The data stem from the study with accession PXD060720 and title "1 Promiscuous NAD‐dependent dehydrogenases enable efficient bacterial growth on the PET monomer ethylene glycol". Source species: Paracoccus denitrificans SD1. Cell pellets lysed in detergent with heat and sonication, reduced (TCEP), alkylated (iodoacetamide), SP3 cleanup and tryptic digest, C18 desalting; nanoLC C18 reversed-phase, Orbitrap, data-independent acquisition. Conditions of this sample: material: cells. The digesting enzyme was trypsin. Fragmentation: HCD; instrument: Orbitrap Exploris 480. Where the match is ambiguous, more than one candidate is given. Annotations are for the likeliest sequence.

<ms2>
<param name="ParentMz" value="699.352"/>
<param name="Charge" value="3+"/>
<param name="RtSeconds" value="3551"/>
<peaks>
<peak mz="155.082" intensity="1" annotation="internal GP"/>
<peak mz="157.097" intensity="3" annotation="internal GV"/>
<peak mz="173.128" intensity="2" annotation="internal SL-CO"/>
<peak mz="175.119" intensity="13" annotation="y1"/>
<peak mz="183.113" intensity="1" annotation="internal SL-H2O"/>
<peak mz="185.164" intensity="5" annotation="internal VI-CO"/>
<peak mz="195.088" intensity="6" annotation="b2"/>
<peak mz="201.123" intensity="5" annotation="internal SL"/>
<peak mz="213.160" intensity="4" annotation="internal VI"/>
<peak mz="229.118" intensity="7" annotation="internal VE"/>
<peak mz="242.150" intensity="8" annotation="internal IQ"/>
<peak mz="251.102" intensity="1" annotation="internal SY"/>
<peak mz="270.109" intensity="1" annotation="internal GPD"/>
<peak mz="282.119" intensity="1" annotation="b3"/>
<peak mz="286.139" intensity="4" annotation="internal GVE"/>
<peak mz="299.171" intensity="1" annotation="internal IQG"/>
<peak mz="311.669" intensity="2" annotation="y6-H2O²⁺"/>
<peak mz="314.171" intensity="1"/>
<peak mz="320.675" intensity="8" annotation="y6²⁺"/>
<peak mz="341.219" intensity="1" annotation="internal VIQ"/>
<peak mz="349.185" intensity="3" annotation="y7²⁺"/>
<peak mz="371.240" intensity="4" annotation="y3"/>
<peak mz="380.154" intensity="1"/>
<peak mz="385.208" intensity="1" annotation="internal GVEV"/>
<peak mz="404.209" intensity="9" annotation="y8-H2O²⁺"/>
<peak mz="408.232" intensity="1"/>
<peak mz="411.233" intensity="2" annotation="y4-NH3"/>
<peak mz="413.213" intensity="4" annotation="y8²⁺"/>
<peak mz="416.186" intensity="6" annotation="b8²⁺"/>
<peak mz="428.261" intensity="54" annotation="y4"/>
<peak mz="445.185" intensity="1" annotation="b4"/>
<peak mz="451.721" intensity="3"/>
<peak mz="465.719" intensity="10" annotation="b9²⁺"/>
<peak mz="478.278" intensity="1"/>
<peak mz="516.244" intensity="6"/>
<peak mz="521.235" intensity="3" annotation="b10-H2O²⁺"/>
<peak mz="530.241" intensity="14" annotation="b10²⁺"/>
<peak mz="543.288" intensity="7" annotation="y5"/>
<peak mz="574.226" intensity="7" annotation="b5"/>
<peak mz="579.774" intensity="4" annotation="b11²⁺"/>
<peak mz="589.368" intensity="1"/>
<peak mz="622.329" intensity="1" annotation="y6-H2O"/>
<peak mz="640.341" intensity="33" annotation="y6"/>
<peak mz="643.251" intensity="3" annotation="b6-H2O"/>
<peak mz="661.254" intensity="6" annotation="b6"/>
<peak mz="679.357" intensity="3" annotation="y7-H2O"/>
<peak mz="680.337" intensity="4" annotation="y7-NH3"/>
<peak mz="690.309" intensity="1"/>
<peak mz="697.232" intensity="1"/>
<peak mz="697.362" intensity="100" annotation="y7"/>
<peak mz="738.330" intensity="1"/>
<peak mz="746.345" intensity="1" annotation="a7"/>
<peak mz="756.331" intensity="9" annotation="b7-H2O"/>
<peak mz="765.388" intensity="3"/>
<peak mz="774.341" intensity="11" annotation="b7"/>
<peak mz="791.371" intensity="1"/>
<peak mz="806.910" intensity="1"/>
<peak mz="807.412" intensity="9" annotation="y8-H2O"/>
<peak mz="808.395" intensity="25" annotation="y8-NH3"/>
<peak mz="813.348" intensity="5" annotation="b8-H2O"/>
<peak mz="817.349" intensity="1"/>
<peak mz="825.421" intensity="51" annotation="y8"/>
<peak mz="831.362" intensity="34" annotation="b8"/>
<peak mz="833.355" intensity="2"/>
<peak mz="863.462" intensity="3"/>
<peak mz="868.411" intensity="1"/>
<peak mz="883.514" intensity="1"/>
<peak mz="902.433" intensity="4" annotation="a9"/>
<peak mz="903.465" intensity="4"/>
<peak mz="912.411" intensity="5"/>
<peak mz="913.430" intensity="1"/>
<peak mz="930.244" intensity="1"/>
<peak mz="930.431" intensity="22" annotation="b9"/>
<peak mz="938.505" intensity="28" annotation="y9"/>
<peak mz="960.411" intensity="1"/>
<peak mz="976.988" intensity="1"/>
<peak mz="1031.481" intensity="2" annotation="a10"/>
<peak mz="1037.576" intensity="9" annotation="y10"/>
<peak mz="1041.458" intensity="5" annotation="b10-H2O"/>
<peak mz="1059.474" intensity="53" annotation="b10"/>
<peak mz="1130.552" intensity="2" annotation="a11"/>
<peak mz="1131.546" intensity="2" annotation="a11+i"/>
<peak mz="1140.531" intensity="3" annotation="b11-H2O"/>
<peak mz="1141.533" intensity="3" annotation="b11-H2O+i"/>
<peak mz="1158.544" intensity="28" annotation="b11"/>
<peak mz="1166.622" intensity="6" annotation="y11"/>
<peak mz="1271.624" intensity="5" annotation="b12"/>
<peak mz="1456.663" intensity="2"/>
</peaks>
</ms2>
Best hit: GHSYESLGVEVIQGPDGPVR
Probability correct: 99%
Molecular formula: C91H142N26O31 | Calculated monoisotopic mass: 2095.0334 Da | Bonds covered: 17 of 19 | Precursor neutral mass: 2095.034 Da | Residues the ladder does not order: G1-H2, P18-V19